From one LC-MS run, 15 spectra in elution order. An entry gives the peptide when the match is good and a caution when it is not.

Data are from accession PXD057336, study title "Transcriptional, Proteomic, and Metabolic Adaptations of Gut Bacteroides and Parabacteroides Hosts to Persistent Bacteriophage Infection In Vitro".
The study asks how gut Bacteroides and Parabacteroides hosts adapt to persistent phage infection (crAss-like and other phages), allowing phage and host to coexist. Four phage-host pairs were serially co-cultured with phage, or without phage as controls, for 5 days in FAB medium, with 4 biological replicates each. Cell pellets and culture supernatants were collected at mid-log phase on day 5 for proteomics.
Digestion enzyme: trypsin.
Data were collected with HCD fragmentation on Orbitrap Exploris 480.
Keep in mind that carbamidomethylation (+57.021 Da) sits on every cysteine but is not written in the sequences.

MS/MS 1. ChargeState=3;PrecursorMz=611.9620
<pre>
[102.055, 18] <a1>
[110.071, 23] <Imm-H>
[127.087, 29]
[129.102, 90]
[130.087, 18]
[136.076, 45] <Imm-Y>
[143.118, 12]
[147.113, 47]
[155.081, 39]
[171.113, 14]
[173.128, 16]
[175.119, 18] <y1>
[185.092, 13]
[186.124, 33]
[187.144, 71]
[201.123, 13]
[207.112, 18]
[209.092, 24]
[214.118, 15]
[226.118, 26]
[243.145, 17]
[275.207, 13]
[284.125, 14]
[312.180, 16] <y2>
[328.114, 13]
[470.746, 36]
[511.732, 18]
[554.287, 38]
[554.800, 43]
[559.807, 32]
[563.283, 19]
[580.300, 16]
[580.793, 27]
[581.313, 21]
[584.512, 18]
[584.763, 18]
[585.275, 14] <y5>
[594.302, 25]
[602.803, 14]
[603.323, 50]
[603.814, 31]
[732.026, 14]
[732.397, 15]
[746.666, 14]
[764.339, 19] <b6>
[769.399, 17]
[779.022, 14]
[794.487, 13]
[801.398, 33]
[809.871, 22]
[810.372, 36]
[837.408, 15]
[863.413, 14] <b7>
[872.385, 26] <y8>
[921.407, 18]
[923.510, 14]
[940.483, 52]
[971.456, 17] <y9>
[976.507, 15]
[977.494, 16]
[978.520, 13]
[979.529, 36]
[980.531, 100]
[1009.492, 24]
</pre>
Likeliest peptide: ERAPM[+15.9949]YVVGETTGDHR
Confidence: 90%
Observed mass: 1832.864 Da

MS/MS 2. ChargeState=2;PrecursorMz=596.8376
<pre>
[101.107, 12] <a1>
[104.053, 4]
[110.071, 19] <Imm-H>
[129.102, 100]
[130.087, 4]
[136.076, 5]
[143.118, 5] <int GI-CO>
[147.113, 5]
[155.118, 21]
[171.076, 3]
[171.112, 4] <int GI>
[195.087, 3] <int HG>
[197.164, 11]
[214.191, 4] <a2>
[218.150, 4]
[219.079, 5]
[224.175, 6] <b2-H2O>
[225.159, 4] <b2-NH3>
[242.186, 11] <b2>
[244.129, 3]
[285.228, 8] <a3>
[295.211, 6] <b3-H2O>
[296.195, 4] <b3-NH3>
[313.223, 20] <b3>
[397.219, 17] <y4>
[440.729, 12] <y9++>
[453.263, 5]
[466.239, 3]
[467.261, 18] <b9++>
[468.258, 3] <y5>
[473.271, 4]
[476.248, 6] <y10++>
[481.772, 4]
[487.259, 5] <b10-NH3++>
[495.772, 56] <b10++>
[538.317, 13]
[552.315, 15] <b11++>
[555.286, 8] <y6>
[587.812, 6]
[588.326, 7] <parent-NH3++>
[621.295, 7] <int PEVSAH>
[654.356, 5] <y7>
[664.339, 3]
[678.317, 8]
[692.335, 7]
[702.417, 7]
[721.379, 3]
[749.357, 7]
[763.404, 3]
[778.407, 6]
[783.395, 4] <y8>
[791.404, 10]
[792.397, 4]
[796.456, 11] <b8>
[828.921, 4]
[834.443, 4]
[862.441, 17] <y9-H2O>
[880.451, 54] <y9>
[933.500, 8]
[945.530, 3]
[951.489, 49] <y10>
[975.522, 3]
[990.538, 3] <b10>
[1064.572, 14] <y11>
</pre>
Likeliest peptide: KIAPEVSAHGIA
Confidence: 99%
Observed mass: 1191.661 Da

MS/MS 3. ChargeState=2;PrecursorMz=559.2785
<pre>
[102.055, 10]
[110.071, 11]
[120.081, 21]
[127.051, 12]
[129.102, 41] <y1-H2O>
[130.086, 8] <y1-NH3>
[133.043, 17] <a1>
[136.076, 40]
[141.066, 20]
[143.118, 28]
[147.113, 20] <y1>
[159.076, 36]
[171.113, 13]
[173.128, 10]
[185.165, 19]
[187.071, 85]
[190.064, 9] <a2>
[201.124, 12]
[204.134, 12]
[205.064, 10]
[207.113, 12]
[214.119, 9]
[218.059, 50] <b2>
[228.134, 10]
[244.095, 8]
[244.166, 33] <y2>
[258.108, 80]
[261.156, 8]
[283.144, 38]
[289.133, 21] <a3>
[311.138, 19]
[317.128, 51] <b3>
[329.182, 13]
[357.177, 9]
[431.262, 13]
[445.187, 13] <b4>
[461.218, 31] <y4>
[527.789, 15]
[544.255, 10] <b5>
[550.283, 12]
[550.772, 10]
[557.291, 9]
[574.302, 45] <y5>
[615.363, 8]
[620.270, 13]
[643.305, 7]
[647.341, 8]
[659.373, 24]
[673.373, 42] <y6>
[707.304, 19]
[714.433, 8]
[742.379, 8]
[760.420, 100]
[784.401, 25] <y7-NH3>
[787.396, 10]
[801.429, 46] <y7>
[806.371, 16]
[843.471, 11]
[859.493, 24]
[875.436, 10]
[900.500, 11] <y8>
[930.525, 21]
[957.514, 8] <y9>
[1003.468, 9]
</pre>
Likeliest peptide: CGVQVIGCPK
Confidence: 99%
Observed mass: 1116.542 Da
Likely interfering peptide: GEAVTVENIGK (2+, m/z 558.80): b2 187.071, y2 204.134, b3 258.108, b4 357.177, y4 431.262, b6 557.291, y6 659.373, y7 760.420, y8 859.493, y9 930.525

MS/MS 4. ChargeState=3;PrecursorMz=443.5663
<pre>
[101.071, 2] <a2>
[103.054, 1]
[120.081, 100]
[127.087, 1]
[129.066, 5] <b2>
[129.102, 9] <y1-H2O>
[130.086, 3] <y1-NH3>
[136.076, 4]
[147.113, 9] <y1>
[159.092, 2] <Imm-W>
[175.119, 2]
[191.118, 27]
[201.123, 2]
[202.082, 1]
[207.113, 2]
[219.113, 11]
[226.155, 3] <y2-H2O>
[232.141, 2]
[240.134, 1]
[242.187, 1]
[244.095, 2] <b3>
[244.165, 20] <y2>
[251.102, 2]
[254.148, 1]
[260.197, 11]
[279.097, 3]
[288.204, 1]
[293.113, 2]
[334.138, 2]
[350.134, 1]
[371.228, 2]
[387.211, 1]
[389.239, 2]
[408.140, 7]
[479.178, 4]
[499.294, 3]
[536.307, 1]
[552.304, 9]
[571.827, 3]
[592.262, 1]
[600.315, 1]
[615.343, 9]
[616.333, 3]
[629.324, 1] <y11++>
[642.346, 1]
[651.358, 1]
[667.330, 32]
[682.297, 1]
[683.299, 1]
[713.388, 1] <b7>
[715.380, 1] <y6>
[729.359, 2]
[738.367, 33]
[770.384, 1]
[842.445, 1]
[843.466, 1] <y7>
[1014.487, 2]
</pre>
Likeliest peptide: AGDIEKVWADPK
Confidence: 90%
Observed mass: 1327.677 Da
Likely interfering peptide: FADYELK (2+, m/z 443.22): b2 219.113, y2 260.197, b3 334.138, y3 389.239, y4 552.304, y5 667.330, y6 738.367

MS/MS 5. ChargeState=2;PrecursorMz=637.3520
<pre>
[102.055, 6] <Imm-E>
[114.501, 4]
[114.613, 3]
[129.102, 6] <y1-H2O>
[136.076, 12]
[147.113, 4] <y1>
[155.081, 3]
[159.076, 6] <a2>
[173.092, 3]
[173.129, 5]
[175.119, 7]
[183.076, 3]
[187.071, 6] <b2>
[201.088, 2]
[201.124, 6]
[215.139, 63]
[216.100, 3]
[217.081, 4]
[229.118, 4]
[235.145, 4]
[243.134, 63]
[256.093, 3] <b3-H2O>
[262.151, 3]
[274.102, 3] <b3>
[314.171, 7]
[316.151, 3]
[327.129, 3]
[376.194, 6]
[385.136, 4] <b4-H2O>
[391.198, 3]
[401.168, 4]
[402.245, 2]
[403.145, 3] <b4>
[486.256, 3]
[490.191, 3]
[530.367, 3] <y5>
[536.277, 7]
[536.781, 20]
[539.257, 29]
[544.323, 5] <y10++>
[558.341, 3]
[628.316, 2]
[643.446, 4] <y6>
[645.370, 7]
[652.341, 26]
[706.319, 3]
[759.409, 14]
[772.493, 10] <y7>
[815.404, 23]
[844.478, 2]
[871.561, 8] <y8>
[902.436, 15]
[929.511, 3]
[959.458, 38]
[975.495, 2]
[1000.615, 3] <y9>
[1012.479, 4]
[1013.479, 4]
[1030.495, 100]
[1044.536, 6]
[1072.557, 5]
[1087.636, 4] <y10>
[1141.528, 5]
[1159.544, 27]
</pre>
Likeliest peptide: DASEVEIAALKK
Confidence: 90%
Observed mass: 1272.689 Da
Likely interfering peptide: IEAGSYIYNSR (2+, m/z 636.81): y1 175.119, b2 243.134, y2 262.151, b3 314.171, y3 376.194, y4 539.257, y5 652.341, y6 815.404, y7 902.436, y8 959.458, y9 1030.495, y10 1159.544

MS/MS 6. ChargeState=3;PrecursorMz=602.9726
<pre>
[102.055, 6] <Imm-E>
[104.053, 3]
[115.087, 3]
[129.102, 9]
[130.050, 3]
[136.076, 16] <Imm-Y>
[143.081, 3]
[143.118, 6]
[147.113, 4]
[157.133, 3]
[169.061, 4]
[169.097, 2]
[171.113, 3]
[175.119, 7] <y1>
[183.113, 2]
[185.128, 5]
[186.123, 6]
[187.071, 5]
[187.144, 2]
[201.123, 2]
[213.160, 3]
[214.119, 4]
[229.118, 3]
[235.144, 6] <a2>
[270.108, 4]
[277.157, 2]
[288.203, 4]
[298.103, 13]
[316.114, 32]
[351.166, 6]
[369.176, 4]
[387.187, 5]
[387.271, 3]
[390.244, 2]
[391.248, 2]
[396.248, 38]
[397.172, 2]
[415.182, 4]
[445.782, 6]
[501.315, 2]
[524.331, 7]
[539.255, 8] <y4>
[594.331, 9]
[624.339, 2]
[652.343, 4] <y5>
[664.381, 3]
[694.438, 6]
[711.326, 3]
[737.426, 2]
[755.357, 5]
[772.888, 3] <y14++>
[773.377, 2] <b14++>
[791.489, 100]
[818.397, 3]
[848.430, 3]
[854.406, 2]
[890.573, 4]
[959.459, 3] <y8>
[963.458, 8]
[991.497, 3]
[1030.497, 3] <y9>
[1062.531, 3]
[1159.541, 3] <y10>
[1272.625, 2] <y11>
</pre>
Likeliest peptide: VYSGKIEAGSYIYNSR
Confidence: 90%
Observed mass: 1805.896 Da
Likely interfering peptide: EGEVPGIHVIR (2+, m/z 603.34): b2 187.071, y2 288.203, b3 316.114, y3 387.271, b4 415.182, y4 524.331, y6 694.438, y7 791.489

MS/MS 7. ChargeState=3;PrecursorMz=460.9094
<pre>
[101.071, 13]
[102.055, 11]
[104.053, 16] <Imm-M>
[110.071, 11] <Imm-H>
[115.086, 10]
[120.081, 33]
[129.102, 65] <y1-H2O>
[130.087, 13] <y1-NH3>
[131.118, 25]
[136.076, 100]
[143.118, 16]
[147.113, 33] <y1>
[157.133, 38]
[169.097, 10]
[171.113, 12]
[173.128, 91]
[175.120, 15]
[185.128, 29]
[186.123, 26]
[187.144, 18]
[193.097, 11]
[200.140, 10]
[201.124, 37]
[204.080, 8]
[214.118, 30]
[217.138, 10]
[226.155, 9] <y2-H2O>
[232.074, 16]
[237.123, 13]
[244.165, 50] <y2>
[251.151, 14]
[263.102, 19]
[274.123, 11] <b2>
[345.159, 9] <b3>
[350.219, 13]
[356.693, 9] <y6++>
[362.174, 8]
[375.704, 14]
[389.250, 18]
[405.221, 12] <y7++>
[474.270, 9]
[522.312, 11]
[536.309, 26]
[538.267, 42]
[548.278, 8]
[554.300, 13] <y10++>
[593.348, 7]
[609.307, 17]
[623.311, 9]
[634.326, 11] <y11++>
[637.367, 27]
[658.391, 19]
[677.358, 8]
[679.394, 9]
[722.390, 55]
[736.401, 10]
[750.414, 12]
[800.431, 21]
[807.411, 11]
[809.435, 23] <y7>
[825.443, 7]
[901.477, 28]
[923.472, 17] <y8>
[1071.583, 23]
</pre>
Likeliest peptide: LCAINPHMSLPK
Confidence: 99%
Observed mass: 1379.706 Da

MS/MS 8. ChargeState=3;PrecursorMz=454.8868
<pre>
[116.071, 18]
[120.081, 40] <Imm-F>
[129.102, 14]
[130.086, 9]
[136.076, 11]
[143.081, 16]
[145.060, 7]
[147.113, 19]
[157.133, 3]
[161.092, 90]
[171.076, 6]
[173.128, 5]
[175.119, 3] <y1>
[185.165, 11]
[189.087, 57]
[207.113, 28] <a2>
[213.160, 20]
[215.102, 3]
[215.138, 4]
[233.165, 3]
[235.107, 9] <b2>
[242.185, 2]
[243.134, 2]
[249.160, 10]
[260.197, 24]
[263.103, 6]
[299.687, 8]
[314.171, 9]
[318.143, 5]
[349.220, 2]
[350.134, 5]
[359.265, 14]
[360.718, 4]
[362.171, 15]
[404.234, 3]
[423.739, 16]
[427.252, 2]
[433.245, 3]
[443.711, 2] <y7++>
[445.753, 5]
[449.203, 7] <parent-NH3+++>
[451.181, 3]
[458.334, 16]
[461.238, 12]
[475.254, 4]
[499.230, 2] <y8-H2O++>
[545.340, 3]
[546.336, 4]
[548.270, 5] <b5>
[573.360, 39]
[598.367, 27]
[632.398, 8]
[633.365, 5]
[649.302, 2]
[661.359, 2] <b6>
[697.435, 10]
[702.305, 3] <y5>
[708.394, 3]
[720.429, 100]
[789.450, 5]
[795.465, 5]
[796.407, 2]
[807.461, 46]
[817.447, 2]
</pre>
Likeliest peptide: SFLEALEM[+15.9949]NHR
Confidence: 90%
Observed mass: 1361.639 Da
Likely interfering peptide: TSFDVVLK (2+, m/z 454.76): y1 147.113, b2 189.087, y2 260.197, y3 359.265, b4 451.181, y4 458.334, y5 573.360, y6 720.429, y7 807.461

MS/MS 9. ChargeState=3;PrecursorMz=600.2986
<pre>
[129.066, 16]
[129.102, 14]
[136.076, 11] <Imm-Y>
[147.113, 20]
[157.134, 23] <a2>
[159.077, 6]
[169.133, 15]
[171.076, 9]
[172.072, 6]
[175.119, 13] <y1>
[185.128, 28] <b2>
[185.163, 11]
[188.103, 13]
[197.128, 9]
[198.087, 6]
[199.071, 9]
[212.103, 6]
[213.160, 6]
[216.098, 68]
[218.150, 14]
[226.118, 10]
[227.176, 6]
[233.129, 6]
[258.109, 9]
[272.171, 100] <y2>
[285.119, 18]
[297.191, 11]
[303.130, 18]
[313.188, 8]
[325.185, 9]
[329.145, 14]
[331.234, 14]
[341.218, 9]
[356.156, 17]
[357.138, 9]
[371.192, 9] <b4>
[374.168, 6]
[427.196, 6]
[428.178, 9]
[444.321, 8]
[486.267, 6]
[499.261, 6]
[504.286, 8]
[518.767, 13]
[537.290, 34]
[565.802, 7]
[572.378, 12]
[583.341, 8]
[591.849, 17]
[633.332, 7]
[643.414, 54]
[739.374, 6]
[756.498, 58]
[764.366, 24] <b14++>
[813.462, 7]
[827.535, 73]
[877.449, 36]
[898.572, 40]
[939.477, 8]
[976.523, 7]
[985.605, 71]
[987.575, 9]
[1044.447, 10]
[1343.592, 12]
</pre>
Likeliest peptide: IAADITAYMNGYKDPR
Confidence: 90%
Observed mass: 1797.874 Da
Likely interfering peptide: TNSAALAQILAK (2+, m/z 600.85): y1 147.113, b2 216.098, y2 218.150, b3 303.130, y3 331.234, b4 374.168, y4 444.321, y5 572.378, y6 643.414, y7 756.498, y8 827.535, y9 898.572, y10 985.605

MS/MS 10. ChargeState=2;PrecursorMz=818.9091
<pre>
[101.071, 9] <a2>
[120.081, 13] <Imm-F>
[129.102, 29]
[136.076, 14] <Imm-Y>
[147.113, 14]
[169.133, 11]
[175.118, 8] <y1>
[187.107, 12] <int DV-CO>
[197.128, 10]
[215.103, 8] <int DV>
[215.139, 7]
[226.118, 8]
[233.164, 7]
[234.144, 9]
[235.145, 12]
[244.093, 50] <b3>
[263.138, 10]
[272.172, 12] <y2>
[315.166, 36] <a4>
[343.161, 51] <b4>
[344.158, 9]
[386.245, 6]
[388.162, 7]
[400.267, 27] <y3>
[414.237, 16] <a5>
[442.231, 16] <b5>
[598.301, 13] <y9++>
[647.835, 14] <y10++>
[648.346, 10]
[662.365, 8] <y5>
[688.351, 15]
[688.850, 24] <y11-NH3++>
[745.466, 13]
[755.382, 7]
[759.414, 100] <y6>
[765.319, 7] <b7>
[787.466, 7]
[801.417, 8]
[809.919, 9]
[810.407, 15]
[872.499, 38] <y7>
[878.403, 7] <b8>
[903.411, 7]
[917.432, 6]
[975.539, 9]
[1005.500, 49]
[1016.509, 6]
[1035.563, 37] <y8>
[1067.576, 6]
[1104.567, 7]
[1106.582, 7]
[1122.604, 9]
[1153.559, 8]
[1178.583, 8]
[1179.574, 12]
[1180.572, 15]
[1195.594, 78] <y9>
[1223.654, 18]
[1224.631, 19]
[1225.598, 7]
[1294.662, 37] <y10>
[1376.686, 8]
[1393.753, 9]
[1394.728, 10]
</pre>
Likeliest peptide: GADVVCYLPFDKPR
Confidence: 99%
Observed mass: 1635.804 Da

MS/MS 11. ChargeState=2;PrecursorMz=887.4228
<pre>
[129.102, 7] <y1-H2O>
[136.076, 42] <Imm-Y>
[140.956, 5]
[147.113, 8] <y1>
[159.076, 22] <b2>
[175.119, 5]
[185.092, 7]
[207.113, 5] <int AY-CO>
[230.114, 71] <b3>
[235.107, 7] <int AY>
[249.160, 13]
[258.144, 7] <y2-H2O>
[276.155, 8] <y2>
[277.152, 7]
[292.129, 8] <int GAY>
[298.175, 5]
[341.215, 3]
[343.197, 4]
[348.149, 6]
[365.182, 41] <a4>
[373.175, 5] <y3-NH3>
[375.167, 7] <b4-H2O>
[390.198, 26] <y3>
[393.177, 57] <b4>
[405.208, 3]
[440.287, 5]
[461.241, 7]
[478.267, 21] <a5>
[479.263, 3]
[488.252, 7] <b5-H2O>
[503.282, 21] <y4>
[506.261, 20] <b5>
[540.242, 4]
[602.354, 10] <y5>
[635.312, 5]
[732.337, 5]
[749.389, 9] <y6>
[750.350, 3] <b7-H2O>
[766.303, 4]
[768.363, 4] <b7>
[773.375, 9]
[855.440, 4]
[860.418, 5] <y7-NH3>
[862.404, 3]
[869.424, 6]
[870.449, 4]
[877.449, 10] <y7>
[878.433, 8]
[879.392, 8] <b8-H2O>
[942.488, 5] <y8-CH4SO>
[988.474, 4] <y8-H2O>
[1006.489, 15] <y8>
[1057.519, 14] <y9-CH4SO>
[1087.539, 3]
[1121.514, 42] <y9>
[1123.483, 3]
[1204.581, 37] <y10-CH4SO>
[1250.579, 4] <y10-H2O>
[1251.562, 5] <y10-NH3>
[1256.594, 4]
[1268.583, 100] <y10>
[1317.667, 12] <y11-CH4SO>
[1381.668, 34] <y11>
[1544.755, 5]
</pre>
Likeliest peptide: TGAYIFDEQM[+15.9949]VLNEK
Confidence: 99%
Observed mass: 1772.831 Da

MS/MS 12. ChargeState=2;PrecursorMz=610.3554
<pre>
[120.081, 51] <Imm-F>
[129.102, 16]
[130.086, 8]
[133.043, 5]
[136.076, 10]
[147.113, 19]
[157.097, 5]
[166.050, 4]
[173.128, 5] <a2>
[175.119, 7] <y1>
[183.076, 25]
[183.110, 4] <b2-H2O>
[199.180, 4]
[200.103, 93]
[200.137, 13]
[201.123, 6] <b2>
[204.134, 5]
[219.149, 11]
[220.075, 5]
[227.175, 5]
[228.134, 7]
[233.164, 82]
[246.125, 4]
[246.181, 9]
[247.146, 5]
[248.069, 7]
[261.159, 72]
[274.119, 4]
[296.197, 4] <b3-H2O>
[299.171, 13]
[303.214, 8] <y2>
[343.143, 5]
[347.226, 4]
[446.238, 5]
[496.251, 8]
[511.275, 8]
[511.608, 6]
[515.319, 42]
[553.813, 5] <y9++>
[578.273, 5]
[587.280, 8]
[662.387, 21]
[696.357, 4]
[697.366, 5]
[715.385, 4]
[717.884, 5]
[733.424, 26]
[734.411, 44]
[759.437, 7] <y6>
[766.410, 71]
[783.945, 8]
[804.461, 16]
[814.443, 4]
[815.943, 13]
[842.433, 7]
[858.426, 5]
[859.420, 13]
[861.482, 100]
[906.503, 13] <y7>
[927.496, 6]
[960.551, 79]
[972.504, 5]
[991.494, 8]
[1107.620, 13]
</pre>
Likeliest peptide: ISIFEVIDKR
Confidence: 70%
Other contenders: ISLFTTPKQGK - 20%
The fragments do not clearly separate these candidates.
Observed mass: 1218.696 Da
Likely interfering peptide: IFVGAAFPATVK (2+, m/z 610.86): y1 147.113, y2 246.181, b2 261.159, y3 347.226, y5 515.319, y6 662.387, y7 733.424, y8 804.461, y9 861.482, y10 960.551, y11 1107.620

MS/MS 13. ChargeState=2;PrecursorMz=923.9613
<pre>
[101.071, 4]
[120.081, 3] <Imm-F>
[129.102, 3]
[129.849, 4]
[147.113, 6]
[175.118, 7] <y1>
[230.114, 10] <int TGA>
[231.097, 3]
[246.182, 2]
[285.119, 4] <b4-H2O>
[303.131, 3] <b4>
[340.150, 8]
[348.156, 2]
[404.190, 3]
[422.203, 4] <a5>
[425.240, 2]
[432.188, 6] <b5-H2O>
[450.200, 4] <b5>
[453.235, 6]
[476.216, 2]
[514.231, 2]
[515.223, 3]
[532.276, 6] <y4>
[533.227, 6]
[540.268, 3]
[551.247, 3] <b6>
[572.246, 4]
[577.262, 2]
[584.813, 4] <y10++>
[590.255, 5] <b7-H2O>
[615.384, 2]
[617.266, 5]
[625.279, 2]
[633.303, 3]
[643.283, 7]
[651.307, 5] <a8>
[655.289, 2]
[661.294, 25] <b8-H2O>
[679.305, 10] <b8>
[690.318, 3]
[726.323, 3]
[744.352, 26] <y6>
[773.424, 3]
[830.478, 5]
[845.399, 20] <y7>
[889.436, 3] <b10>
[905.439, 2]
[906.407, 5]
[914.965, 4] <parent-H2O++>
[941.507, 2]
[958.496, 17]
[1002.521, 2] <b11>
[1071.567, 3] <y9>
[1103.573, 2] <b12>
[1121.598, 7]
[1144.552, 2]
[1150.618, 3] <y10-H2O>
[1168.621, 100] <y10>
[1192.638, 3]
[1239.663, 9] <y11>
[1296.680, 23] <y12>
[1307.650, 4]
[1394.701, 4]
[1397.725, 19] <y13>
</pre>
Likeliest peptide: SGTGFTGAPILTPDELDR
Confidence: 99%
Observed mass: 1845.908 Da

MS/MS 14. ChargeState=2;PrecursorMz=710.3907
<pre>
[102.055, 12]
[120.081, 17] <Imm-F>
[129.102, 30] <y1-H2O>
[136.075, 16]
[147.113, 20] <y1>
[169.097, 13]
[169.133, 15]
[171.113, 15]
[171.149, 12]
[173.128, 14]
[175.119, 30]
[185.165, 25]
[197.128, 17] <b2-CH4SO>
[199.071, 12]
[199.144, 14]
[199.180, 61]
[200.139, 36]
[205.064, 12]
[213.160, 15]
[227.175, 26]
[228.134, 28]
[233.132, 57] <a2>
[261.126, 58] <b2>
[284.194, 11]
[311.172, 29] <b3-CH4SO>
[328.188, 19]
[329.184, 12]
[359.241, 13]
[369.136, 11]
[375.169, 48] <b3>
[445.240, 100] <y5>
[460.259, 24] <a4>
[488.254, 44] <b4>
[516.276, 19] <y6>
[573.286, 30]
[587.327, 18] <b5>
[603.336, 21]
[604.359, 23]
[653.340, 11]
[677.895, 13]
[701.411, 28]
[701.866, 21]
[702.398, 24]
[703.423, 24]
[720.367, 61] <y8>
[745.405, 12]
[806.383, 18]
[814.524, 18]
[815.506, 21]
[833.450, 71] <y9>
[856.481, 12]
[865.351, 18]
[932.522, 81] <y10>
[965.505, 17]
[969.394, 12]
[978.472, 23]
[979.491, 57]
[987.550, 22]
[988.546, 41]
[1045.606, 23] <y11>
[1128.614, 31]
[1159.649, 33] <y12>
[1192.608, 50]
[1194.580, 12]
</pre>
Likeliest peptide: M[+15.9949]LNIVIFGAPGSGK
Confidence: 90%
Observed mass: 1418.767 Da

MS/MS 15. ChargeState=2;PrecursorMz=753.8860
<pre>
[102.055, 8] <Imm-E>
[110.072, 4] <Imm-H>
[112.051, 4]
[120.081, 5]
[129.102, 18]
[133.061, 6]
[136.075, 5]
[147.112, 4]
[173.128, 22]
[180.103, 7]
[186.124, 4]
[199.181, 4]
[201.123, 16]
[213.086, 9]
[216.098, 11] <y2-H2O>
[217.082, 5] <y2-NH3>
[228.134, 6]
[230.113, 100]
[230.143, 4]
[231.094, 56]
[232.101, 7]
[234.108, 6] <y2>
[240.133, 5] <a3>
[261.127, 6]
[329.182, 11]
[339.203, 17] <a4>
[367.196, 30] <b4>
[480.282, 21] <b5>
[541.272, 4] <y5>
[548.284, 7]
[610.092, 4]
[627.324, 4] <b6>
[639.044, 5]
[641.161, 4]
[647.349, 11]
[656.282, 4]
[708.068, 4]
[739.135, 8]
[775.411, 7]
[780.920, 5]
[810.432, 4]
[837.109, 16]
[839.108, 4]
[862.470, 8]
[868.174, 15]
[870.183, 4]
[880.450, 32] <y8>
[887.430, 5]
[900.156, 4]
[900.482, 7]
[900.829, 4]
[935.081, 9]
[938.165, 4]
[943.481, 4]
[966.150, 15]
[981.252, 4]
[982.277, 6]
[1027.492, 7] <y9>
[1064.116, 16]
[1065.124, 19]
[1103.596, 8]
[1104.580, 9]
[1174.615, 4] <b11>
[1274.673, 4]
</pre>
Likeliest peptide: [-17.0265]-QGVVLM[+15.9949]PELHAVQS
Confidence: 90%
Observed mass: 1505.757 Da